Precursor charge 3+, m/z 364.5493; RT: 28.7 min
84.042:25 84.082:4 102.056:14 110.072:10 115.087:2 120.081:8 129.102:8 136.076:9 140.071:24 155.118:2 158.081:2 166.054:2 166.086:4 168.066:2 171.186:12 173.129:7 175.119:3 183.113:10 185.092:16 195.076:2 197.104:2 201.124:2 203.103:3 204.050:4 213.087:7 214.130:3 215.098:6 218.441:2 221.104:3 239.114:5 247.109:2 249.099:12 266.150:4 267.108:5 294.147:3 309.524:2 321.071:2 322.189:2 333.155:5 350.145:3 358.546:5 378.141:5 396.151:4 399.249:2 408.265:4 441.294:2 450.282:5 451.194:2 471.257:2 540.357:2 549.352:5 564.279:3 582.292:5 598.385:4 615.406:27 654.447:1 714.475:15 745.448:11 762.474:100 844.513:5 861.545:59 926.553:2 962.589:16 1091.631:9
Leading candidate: ETVGRVKRF
Confidence: confident
Close rivals: none
Molecular formula: C48H82N16O13 | Precursor mass error: +1.2 ppm | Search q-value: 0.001 | From protein: Uridine 5'-monophosphate synthase (UMPS, P11172) | Precursor neutral mass: 1090.626 Da | Residues the ladder does not order: G4-R5
Matched peaks: 166.09 -> y1, 322.19 -> y2, 450.28 -> y3, 549.35 -> y4, 762.47 -> y6, 861.55 -> y7, 962.59 -> y8, 926.55 -> b8, 745.45 -> y6-NH3, 844.51 -> y7-NH3, 213.09 -> b2-H2O, 102.06 -> a1, 203.10 -> a2, 358.55 -> parent-H2O(3+), 1091.63 -> parent, 173.13 -> internal-TV-CO, 183.11 -> internal-TV-H2O, 201.12 -> internal-TV, 214.13 -> internal-GR, 441.29 -> internal-GRVK, 84.08 -> imm K-NH3, 120.08 -> imm F

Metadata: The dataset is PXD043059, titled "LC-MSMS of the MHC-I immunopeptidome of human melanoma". Material from Homo sapiens was analysed. The sample: extract: MHC class I immunoprecipitated peptides. No protease step here; the peptides were measured undigested. The instrument was orbitrap.